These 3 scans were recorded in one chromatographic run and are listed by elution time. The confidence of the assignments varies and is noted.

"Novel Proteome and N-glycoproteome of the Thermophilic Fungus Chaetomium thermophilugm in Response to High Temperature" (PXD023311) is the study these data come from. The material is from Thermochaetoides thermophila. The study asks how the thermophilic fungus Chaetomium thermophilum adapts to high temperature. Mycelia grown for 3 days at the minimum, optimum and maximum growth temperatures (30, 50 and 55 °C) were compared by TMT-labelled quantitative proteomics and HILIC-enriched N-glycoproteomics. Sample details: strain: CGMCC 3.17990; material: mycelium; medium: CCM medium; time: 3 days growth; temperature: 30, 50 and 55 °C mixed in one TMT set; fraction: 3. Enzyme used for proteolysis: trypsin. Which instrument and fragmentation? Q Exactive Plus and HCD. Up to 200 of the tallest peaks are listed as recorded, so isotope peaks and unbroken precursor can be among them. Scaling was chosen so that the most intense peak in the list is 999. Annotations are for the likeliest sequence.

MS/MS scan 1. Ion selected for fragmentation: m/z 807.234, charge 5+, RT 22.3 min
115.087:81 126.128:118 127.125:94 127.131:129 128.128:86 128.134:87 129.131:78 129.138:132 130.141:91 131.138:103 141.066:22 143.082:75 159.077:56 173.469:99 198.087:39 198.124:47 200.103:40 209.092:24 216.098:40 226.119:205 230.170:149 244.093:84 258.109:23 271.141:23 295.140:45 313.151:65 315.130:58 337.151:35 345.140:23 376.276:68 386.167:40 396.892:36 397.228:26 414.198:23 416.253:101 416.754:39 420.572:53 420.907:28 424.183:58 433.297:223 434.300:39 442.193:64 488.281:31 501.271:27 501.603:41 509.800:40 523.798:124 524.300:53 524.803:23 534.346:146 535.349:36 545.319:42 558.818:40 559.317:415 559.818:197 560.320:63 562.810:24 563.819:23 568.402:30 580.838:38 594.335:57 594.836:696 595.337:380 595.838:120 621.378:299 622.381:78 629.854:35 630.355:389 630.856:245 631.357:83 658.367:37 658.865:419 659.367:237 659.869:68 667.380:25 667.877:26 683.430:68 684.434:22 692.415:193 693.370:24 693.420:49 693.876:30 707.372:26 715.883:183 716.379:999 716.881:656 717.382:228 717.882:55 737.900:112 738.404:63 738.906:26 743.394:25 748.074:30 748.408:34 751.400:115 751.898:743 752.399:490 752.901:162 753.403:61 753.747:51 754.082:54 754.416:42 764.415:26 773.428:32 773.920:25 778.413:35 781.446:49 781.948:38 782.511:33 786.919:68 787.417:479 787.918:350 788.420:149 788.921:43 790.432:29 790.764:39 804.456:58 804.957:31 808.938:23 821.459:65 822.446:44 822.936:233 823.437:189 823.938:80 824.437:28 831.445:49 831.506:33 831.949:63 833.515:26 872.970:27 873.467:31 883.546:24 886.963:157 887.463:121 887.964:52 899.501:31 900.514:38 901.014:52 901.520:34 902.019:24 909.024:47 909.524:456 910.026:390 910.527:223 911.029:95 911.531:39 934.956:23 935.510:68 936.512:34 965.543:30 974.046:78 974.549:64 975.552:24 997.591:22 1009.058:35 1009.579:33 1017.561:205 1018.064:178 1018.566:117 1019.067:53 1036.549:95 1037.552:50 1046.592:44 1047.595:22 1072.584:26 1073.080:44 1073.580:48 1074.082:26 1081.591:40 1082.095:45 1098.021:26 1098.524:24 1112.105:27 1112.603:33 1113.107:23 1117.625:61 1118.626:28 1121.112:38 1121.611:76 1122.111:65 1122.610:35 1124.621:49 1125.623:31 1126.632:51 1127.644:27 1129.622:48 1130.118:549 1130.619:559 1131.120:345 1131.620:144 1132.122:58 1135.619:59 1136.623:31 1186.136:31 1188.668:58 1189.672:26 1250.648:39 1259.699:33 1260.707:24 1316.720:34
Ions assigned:
y1 +K[TMT6plex]	376.276
y2 +G	433.297
y3 +T	534.346
y4 +S	621.378
y5 +A	692.415
y6 +E	821.459
y8 +TN	1036.549
y9 +V	1135.619
y10 +D	1250.648
y11^2 +K[TMT6plex]	804.456
y13^2 +PL	909.524
y14^2 +E	974.046
y15^2 +S	1017.561
y16^2 +Q	1081.591
y17^2 +P	1130.118
y17^3	753.747
b3 +[TMT6plex]-K[TMT6plex]ED	831.506
b3^2	416.253
b5^2 +SG	488.281
b6 +A	1046.592
b6^2	523.798
b7 +A	1117.625
b7^2	559.317
b8 +A	1188.668
b8^2	594.836
b9 +A	1259.699
b9^2	630.355
b10 +G	1316.720
b10^2	658.865
b11^2 +N[Deamidated]	716.379
b12^2 +A	751.898
b13^2 +A	787.417
b14^2 +A	822.936
b15^2 +Q	886.963
y13-NH3^2	901.014
y15-NH3^2	1009.058
y16-H2O^2	1072.584
y16-NH3^2	1073.080
y17-H2O^2	1121.112
y17-NH3^2	1121.611
b4-H2O	900.514
b11-H2O^2	707.372
b13-H2O^2	778.413
AA-CO internal	115.087
AS-H2O internal	141.066
AA internal	143.082
AS internal	159.077
QS-H2O internal	198.087
QP-CO internal	198.124
AQ internal	200.103
QS internal	216.098
QP internal	226.119
NE internal	244.093
N[Deamidated]AA internal	258.109
AAQ internal	271.141
PQS-H2O internal	295.140
PQS internal	313.151
NEA internal	315.130
QSE internal	345.140
PQSE internal	442.193
PLK[TMT6plex] internal	568.402
PLK[TMT6plex]D internal	683.430
PLK[TMT6plex]DVT internal	883.546
cleaved tag	230.170
reporter	126.128
reporter	127.125
reporter	127.131
reporter	128.128
reporter	128.134
reporter	129.131
reporter	129.138
reporter	130.141
reporter	131.138
b3^2 13C	416.754
y2 13C	434.300
b6^2 13C	524.300
b6^2 13C2	524.803
y3 13C	535.349
b7^2 13C	559.818
b7^2 13C2	560.320
b8^2 13C	595.337
b8^2 13C2	595.838
y4 13C	622.381
b9^2 13C	630.856
b9^2 13C2	631.357
b10^2 13C	659.367
b10^2 13C2	659.869
PLK[TMT6plex]D internal 13C	684.434
y5 13C	693.420
b11^2 13C	716.881
b11^2 13C2	717.382
b11^2 13C3	717.882
b12^2 13C	752.399
b12^2 13C2	752.901
b12^2 13C3	753.403
y17^3 13C	754.082
y17^3 13C2	754.416
b13^2 13C	787.918
b13^2 13C2	788.420
b13^2 13C3	788.921
y11^2 13C	804.957
b14^2 13C	823.437
b14^2 13C2	823.938
b14^2 13C3	824.437
b15^2 13C	887.463
b15^2 13C2	887.964
y13-NH3^2 13C	901.520
y13-NH3^2 13C2	902.019
y13^2 13C	910.026
y13^2 13C2	910.527
y13^2 13C3	911.029
y14^2 13C	974.549
y15^2 13C	1018.064
y15^2 13C2	1018.566
y15^2 13C3	1019.067
y8 13C	1037.552
b6 13C	1047.595
y16-NH3^2 13C	1073.580
y16-NH3^2 13C2	1074.082
y16^2 13C	1082.095
b7 13C	1118.626
y17-NH3^2 13C	1122.111
y17-NH3^2 13C2	1122.610
y17^2 13C	1130.619
y17^2 13C2	1131.120
y17^2 13C3	1131.620
y9 13C	1136.623
b8 13C	1189.672
b9 13C	1260.707
Possible peptides:
1. [TMT6plex]-K[TMT6plex]EDSGAAAAGN[Deamidated]AAAQPQSEPLK[TMT6plex]DVTNEASTGK[TMT6plex] at M+1 (probable, 90%)
Mods: a TMT 6/10/11-plex tag on the N-terminus, a TMT 6/10/11-plex tag on K1, deamidation on N11, a TMT 6/10/11-plex tag on K22 and a TMT 6/10/11-plex tag on K32
Formula: C159[13C]16H288N42[15N]4O61
Explained intensity: 86%
Backbone bonds with an ion: 26 of 31
Protein match: RRM domain-containing protein (CTHT_0034440, G0S6C7)
Taxon: Chaetomium thermophilum

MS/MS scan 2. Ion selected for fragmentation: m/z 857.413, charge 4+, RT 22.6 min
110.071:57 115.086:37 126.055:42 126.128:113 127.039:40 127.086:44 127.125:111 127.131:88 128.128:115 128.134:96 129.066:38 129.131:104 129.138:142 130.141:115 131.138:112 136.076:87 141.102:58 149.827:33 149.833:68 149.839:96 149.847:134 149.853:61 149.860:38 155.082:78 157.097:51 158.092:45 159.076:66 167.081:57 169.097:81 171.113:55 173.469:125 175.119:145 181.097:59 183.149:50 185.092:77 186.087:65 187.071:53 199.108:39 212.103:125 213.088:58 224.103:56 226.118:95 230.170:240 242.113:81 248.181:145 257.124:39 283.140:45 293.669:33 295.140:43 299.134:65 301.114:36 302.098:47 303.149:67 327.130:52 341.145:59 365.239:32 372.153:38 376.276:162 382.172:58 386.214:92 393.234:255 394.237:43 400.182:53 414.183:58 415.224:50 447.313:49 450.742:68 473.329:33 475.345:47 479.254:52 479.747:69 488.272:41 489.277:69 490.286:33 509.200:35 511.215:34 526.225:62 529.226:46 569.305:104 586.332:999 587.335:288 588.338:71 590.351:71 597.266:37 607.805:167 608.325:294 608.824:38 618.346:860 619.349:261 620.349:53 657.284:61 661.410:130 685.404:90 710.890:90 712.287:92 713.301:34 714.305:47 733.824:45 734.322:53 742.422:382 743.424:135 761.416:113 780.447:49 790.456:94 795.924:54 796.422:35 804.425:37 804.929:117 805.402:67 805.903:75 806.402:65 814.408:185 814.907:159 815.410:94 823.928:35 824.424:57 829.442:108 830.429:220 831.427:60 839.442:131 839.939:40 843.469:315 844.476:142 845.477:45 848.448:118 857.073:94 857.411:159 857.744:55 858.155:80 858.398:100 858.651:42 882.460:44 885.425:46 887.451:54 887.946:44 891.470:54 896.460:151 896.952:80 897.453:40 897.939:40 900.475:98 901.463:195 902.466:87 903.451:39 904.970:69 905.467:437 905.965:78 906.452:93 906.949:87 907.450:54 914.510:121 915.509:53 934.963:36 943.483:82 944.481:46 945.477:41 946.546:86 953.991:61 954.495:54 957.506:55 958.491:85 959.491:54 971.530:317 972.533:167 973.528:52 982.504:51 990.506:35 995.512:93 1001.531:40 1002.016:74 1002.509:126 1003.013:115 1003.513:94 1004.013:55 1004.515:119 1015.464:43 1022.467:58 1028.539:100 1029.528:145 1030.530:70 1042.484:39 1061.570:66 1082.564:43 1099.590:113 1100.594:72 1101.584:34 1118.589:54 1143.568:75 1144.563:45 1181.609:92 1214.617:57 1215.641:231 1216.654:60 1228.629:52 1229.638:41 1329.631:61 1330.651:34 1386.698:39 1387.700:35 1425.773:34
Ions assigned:
y1 +R	175.119
y4 +SNL	489.277
y5 +P	586.332
y5^2	293.669
y6 +V	685.404
y7 +G	742.422
y8 +T	843.469
y9 +A	914.510
y10 +G	971.530
y11 +Q	1099.590
y12 +E	1228.629
y14 +GT	1386.698
y17^2 +PGS	814.408
y19^2 +PS	906.452
y20^2 +G	934.963
b1 +[TMT6plex]-Y	393.234
b3 +PQ	618.346
b5 +PN[Deamidated]	830.429
b6 +A	901.463
b7 +G	958.491
b8 +A	1029.528
b9 +N	1143.568
b10 +A	1214.617
b11 +D	1329.631
y1-NH3	158.092
y5-NH3	569.305
y11-NH3	1082.564
y17-H2O^2	805.402
y17-NH3^2	805.903
y19-NH3^2	897.939
a1	365.239
a3	590.351
a8	1001.531
prec^4	857.411
GP-CO internal	127.086
AG internal	129.066
GP internal	155.082
GV internal	157.097
AS internal	159.076
PS-H2O internal	167.081
PS internal	185.092
AN internal	186.087
N[Deamidated]A internal	187.071
PN[Deamidated] internal	213.088
GPS-H2O internal	224.103
PQ internal	226.118
GPS internal	242.113
ANA internal	257.124
PSN internal	299.134
NAD internal	301.114
QPN[Deamidated] internal	341.145
ANAD internal	372.153
PGSGT internal	400.182
PN[Deamidated]AGAN internal	526.225
PGSGTE internal	529.226
imm. Y	136.076
cleaved tag	230.170
reporter	126.128
reporter	127.125
reporter	127.131
reporter	128.128
reporter	128.134
reporter	129.131
reporter	129.138
reporter	130.141
reporter	131.138
b1 13C	394.237
y4 13C	490.286
y5 13C	587.335
y5 13C2	588.338
b3 13C	619.349
b3 13C2	620.349
y7 13C	743.424
y17-NH3^2 13C	806.402
y17^2 13C	814.907
y17^2 13C2	815.410
b5 13C	831.427
y8 13C	844.476
y8 13C2	845.477
b6 13C	902.466
y19^2 13C	906.949
y19^2 13C2	907.450
y9 13C	915.509
b7 13C	959.491
y10 13C	972.533
y10 13C2	973.528
b8 13C	1030.530
y11 13C	1100.594
b9 13C	1144.563
y12 13C	1229.638
y14 13C	1387.700
Possible peptides:
1. [TMT6plex]-YPQPN[Deamidated]AGANADASAGPSPGSGTEQGATGVPSNLR (likely, 65%)
2. [TMT6plex]-YPQPNAGAN[Deamidated]ADASAGPSPGSGTEQGATGVPSNLR (unlikely, 25%)
Protein match: Zn(2)-C6 fungal-type domain-containing protein (CTHT_0031550, G0S4M6)
Taxon: Chaetomium thermophilum

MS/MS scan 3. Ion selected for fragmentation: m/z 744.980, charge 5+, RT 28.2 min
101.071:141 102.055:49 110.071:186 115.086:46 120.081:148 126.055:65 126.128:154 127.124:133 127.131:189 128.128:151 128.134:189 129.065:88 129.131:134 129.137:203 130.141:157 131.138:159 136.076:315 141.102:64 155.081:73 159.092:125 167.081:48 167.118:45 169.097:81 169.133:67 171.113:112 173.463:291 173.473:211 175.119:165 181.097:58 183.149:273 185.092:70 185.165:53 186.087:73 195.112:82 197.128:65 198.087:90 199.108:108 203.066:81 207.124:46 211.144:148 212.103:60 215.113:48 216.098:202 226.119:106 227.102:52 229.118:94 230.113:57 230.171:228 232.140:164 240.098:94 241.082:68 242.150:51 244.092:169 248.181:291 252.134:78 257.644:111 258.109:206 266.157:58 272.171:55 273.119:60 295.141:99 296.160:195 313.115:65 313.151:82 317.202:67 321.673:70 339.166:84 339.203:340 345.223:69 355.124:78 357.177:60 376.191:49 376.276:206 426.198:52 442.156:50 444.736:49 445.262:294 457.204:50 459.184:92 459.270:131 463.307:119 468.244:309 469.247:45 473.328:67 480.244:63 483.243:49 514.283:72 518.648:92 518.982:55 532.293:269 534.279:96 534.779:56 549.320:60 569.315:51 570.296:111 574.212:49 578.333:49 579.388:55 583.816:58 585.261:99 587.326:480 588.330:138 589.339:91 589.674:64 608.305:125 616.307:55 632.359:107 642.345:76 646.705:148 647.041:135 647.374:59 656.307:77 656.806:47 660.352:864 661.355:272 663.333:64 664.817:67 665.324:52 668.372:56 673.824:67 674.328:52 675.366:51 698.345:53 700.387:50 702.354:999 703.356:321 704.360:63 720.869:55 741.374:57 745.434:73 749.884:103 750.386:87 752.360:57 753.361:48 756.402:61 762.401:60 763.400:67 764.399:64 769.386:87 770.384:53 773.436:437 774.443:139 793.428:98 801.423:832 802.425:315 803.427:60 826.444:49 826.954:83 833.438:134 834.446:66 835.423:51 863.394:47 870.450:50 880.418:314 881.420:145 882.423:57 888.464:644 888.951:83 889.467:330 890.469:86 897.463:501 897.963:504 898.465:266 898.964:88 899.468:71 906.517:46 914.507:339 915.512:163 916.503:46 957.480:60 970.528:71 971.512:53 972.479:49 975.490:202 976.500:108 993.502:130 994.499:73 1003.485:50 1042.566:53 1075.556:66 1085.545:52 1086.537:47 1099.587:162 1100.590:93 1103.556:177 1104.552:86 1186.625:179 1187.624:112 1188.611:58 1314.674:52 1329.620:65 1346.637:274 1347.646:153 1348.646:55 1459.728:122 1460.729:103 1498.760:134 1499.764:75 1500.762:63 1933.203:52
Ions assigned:
y1 +R	175.119
y2 +G	232.140
y3 +I	345.223
y4 +N	459.270
y5 +Q	587.326
y6 +D	702.354
y7 +V	801.423
y8 +L	914.507
y9 +Q	1042.566
y10 +G	1099.587
y11 +S	1186.625
y12 +Q	1314.674
y14 +PS	1498.760
y14^2	749.884
y17^2 +PPT	897.463
b1 +[TMT6plex]-S	317.202
b2 +Q	445.262
b3 +S	532.293
b4 +Q	660.352
b5 +L	773.436
b6 +D	888.464
b7 +S	975.490
b8 +Q	1103.556
b10 +QD	1346.637
b11 +L	1459.728
y2-NH3	215.113
y5-NH3	570.296
y17-NH3^2	888.951
b3-H2O	514.283
b4-H2O	642.345
b6-H2O	870.450
b7-H2O	957.480
b8-H2O	1085.545
b10-NH3	1329.620
a4	632.359
a8	1075.556
prec-NH3^5	741.374
PS-H2O internal	167.081
PP-CO internal	167.118
IG internal	171.113
PT-H2O internal	181.097
LP-CO internal	183.149
PS internal	185.092
GQ internal	186.087
PP internal	195.112
QS-H2O internal	198.087
PT internal	199.108
DS internal	203.066
LP internal	211.144
QS internal	216.098
EP internal	227.102
LD internal	229.118
QE-CO internal	230.113
QE-H2O internal	240.098
QL internal	242.150
QD internal	244.092
QE internal	258.109
QSG internal	273.119
PSQ-H2O internal	295.141
PPT internal	296.160
PSQ internal	313.151
PIQ internal	339.203
QLD internal	357.177
VDQN internal	457.204
DSQQ internal	459.184
PIQE internal	468.244
PPTPS internal	480.244
PSQSGQ internal	585.261
PPTPSQ internal	608.305
imm. Q	101.071
imm. E	102.055
cleaved tag	230.171
reporter	126.128
reporter	127.124
reporter	127.131
reporter	128.128
reporter	128.134
reporter	129.131
reporter	129.137
reporter	130.141
reporter	131.138
PIQE internal 13C	469.247
y5 13C	588.330
b4 13C	661.355
y6 13C	703.356
y6 13C2	704.360
y14^2 13C	750.386
b5 13C	774.443
y7 13C	802.425
y7 13C2	803.427
b6 13C	889.467
b6 13C2	890.469
y17^2 13C	897.963
y17^2 13C2	898.465
y17^2 13C3	898.964
y8 13C	915.512
b7 13C	976.500
y10 13C	1100.590
b8 13C	1104.552
y11 13C	1187.624
b10 13C	1347.646
b10 13C2	1348.646
b11 13C	1460.729
y14 13C	1499.764
y14 13C2	1500.762
Possible peptides:
1. [TMT6plex]-SQSQLDSQQDLPIQEPPTPSQSGQLVDQNIGR at M+1 (probable, 95%)
Mods: a TMT 6/10/11-plex tag on the N-terminus
Formula: C153[13C]4H256N45[15N]O58
Explained intensity: 69%
Backbone bonds with an ion: 24 of 31
Protein match: non-specific serine/threonine protein kinase (CTHT_0073340, G0SHT9)
Taxon: Chaetomium thermophilum